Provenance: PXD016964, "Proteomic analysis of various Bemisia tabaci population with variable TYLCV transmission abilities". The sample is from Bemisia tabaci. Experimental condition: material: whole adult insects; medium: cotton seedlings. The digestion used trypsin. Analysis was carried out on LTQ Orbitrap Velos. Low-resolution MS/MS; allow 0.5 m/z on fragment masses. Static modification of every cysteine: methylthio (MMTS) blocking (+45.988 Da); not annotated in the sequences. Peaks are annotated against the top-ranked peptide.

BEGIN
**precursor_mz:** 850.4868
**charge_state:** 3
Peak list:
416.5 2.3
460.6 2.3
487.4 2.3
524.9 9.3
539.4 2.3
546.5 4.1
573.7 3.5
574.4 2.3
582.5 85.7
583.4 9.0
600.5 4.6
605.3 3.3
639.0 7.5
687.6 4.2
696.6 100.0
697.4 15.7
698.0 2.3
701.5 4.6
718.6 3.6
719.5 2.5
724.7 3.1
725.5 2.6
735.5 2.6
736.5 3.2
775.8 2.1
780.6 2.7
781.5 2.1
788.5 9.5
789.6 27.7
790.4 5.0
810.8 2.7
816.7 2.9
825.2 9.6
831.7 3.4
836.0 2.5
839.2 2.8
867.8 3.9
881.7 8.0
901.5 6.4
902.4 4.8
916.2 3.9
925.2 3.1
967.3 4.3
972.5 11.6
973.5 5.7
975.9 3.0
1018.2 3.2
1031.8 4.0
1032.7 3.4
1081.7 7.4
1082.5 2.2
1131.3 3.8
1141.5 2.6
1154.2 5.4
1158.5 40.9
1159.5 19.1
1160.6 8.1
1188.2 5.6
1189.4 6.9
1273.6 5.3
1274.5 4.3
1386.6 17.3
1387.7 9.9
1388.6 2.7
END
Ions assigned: b12^2 at 696.6 | b10^2 at 582.5 | y11 at 1158.5 | b14^2 at 789.6 | y11 M+1 at 1159.5 | y13 at 1386.6 | y9 at 972.5 | y13 M+1 at 1387.7 | b15^2 at 825.2 | y7 at 788.5 | b9^2 at 524.9 | b11^2 at 639.0 | b20^2 at 1081.7 | y9 M+1 at 973.5 | y12 at 1273.6 | y5 at 600.5 | y6 at 701.5 | y12 M+1 at 1274.5 | b6 at 735.5
Suggested sequence: RRPLVIIAEDIDGEALSTLVVNR, probability 99%
Modifications: none; Calculated mass: 2548.4337 Da; Precursor mass error: +1.9 ppm; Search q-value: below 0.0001; From protein: Heat shock protein 60 (BEMITA_LOCUS8461, A0A7S5HG04); Residues: 266-288; Organism: Bemisia tabaci; Stretches of unproven order: R1-I6, I7-E9, G13-E14, L19-V20, V21-R23